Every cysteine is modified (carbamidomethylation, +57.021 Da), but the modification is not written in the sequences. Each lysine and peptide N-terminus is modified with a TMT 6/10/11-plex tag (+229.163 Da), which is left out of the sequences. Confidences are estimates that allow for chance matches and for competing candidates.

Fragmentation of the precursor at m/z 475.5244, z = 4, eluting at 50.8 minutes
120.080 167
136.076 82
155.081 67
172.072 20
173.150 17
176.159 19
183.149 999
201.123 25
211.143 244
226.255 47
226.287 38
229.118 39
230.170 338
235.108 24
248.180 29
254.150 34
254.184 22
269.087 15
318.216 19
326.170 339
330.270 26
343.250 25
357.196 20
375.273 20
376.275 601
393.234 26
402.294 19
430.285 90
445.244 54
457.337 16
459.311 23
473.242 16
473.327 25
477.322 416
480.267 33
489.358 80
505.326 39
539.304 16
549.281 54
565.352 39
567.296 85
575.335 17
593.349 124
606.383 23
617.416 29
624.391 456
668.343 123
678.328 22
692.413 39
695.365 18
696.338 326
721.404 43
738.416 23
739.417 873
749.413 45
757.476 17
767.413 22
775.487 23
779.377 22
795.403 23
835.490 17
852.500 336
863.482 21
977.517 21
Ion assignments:
* 120.080 = immonium F
* 136.076 = immonium Y
* 230.170 = intact tag
* 343.250 = b1
* 376.275 = y1
* 402.294 = a2
* 430.285 = b2
* 489.358 = y2
* 565.352 = a3
* 575.335 = b3-H2O
* 593.349 = b3
* 617.416 = y4
* 692.413 = b4
* 757.476 = y6-H2O
* 775.487 = y6
* 835.490 = a6
* 863.482 = b6
* 977.517 = b7
Suggested sequence: LSYVGNNFGTGALK
Confidence in the match: very high
Alternatives: none
PTMs: only the fixed ones
Molecular formula: C81[13C]8H141N19[15N]2O24
Cleavages seen: 10 of 13
From protein: DNA-directed RNA polymerase I subunit RPA49 (POLR1E, Q9GZS1)
Organism: Homo sapiens
Order not shown by the fragments: G5-N6, G9-T10, G11-A12

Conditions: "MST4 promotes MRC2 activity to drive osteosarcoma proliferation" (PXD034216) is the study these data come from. Species of origin: Homo sapiens. Digestion was done with trypsin. Spectra were acquired by HCD fragmentation; the instrument was Orbitrap Fusion.